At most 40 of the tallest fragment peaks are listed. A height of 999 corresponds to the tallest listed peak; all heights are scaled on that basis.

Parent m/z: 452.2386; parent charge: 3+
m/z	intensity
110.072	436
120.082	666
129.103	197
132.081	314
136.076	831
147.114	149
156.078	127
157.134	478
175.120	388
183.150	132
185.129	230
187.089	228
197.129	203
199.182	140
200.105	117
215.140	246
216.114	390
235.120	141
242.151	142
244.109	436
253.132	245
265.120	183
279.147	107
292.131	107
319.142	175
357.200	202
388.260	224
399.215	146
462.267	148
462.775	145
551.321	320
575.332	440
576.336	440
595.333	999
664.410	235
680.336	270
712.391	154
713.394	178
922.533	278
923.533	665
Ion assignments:
- 175.12: y1 +R
- 399.22: y3 +SH
- 595.33: y5 +PV
- 244.11: b2 +GW
- 216.11: a2
- 319.14: internal GFN
- 110.07: immonium H
- 120.08: immonium F
Best match: GWVGFNVPVSHR 90%
Molecular formula: C63H91N19O15; Precursor mass error: -0.2 ppm; Intensity explained: 31%; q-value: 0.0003

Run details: Digestion protease: trypsin. Fragmentation was done with HCD.